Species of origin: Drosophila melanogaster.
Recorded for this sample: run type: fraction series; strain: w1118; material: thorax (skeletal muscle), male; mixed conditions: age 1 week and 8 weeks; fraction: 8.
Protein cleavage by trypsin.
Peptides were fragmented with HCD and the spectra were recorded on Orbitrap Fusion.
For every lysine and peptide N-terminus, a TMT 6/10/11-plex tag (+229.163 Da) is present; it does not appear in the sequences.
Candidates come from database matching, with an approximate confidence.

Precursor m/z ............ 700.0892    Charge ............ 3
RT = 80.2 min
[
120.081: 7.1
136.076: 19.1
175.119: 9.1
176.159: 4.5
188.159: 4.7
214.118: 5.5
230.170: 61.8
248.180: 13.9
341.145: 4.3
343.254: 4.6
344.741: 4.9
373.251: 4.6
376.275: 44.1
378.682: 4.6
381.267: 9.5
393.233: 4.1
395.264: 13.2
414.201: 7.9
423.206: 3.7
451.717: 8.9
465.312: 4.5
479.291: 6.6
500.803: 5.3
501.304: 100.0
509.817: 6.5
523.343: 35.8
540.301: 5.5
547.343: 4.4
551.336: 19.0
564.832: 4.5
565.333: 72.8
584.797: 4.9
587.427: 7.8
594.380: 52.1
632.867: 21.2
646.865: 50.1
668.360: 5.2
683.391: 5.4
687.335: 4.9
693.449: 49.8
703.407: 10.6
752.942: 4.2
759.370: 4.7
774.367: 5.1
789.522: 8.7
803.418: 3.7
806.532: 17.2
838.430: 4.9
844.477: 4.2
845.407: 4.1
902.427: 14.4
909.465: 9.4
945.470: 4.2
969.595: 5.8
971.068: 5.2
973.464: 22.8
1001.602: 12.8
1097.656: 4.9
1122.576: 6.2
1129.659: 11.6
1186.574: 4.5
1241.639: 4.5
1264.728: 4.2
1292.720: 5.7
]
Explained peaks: y1 +K = 376.275, y2 +F = 523.343, y3 +A = 594.380, y4 +V = 693.449, y5 +I = 806.532, y6 +Y = 969.595, y7 +Q = 1097.656, b1 +K = 587.427, b2^2 +T = 344.741, b3 +T = 789.522, b3^2 = 395.264, b5 +PD = 1001.602, b5^2 = 501.304, b6 +Q = 1129.659, b6^2 = 565.333, b7 +Y = 1292.720, b7^2 = 646.865, b8^2 +I = 703.407, b9^2 +V = 752.942, a7 = 1264.728, int PDQ = 341.145, immonium F = 120.081, immonium Y = 136.076, whole tag = 230.170
First choice: KTTPDQYIVAFK (99%)
Modified residues: only the fixed ones | Calculated mass: 2097.2443 Da | Precursor mass error: +0.7 ppm | Bonds covered: 10 of 11 | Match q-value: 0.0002 | Source protein: Xanthine dehydrogenase (ry, P10351) | Location: 413-424 | Order not fixed by the main ion series: P4-D5